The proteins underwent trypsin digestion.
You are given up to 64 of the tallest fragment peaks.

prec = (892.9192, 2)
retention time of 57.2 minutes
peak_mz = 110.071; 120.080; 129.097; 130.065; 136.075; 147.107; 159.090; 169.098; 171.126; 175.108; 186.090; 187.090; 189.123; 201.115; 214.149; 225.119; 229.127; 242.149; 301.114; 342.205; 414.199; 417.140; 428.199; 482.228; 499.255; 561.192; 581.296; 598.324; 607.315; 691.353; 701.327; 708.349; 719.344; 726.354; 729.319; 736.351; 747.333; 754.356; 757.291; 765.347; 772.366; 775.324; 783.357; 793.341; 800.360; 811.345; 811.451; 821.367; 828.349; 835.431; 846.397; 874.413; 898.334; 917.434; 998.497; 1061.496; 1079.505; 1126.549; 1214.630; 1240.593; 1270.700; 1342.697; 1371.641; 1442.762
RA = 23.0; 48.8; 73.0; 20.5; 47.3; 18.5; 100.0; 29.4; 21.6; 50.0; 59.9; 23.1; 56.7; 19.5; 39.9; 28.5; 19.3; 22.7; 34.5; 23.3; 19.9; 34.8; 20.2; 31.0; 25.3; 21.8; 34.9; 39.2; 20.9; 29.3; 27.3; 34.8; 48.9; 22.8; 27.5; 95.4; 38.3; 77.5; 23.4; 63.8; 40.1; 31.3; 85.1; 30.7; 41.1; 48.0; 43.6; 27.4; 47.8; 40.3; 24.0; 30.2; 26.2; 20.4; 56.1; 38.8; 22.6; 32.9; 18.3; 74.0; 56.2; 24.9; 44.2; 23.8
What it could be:
1. NADLMNQYVEFVADR [99%]
Mods: none; Precursor mass error: +2.2 ppm; Matched intensity: 26%; Cleavages seen: 9 of 14; Order taken from the database: N1-A2, F11-R15
Marked peaks:
607.315  y5
736.351  y6 +E
835.431  y7 +V
998.497  y8 +Y
1126.549  y9 +Q
1240.593  y10 +N
1371.641  y11 +M
186.090  b2 +NA
301.114  b3 +D
414.199  b4 +L
719.344  y6-17
120.080  imm F
136.075  imm Y